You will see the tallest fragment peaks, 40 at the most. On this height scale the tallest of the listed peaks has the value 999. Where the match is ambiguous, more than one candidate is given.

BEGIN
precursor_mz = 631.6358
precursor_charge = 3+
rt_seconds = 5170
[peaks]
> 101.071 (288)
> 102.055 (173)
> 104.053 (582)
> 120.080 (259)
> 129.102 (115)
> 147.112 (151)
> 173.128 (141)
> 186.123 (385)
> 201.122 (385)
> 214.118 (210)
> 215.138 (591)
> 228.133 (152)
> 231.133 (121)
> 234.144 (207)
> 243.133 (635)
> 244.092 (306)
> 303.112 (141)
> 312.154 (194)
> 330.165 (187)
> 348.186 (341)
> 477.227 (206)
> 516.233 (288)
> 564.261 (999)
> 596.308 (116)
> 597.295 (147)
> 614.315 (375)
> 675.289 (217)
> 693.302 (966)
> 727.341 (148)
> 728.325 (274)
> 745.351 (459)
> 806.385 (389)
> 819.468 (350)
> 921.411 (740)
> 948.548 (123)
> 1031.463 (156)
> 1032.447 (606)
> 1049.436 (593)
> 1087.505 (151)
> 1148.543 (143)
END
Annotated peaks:
y5	564.261
y6	693.302
y8	921.411
b2	243.133
y9-NH3	1032.447
a2	215.138
immonium M	104.053
b7	745.351
y7	806.385
internal SL	201.122
b6	614.315
y3	348.186
internal QD	244.092
y9-H2O²⁺	516.233
immonium Q	101.071
b7-NH3	728.325
y6-H2O	675.289
y2	234.144
y4	477.227
b3-H2O	312.154
b3	330.165
immonium E	102.055
y9-H2O	1031.463
internal VQ	228.133
b10	1087.505
y1	147.112
b7-H2O	727.341
y10	1148.543
internal SL-CO	173.128
internal GNM	303.112
y1-H2O	129.102
Best match: LESLGNMVQDLESENSK [99%]
Molecular formula: C77H129N21O32S | Monoisotopic mass: 1891.8833 Da | Precursor error: +1.2 ppm | Intensity explained: 82% | Bond coverage: 12 of 16 | Organism: Marchantia polymorpha | Order not shown by the fragments: L1-E2, L4-N6, V8-Q9

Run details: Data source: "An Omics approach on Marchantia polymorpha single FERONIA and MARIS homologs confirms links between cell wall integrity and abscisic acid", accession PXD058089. The sample material stems from Marchantia polymorpha. Sample details: run type: fraction series; material: thallus with rhizoids; pooled conditions: Tak-1, Tak-2, Mpfer-1, Mpmri-1; extract: strong cation exchange fractionation; fraction: SCX fraction 7. Proteins were subjected to digestion with trypsin. Run on Q Exactive Plus, fragmented with HCD.